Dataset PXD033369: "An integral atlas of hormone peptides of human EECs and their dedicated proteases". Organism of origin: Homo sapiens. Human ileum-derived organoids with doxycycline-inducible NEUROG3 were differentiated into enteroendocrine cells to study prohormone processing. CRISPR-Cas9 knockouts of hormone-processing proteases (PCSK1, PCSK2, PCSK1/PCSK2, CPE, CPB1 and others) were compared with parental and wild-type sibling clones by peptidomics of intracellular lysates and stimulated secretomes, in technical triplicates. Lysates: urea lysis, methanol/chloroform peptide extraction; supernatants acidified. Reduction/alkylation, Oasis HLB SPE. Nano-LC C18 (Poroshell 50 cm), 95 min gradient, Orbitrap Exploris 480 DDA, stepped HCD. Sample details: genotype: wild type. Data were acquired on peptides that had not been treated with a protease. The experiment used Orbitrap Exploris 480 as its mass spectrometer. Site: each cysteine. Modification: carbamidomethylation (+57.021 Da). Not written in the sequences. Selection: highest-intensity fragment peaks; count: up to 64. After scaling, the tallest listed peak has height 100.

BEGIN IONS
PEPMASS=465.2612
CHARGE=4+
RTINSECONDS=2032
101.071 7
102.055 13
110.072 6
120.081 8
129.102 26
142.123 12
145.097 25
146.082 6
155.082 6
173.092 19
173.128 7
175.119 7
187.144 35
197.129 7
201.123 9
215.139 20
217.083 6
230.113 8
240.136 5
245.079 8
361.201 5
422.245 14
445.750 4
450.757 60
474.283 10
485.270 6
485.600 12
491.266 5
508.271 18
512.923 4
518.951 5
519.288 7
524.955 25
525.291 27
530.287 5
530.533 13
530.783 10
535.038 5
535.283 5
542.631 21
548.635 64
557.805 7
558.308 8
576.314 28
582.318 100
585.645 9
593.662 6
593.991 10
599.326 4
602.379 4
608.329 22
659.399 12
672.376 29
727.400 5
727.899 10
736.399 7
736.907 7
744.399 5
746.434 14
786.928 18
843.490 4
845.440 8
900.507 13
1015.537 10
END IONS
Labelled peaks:
101.071: immonium Q
145.097: int TA-CO
155.082: int GP
173.092: int TA
173.128: int TV-CO
175.119: y1
187.144: a2
197.129: b2-H2O
201.123: int TV
215.139: b2
230.113: int TQ
361.201: y2
450.757: y8²⁺
474.283: y3
508.271: b10²⁺
524.955: y14³⁺
525.291: y14³⁺ M+1
548.635: y15³⁺
557.805: y10²⁺
558.308: y10²⁺ M+1
582.318: y16³⁺
599.326: y11-H2O²⁺
602.379: y4
608.329: y11²⁺
659.399: y5
672.376: y12²⁺
727.400: b7-NH3
727.899: y13-NH3²⁺
736.399: y13²⁺
736.907: y13²⁺ M+1
746.434: y6
786.928: y14²⁺
843.490: b8
900.507: y8
1015.537: b10
Sequence: ITATQKTVDGPSGKLWR, high, 99%
Formula: C82H136N24O25 | Calculated mass: 1857.0108 Da | Mass error: +2.6 ppm | Matched intensity: 70% | Bonds covered: 16 of 16 | Protein match: Glyceraldehyde-3-phosphate dehydrogenase (GAPDH, P04406) | Taxon: Homo sapiens | Stretches of unproven order: none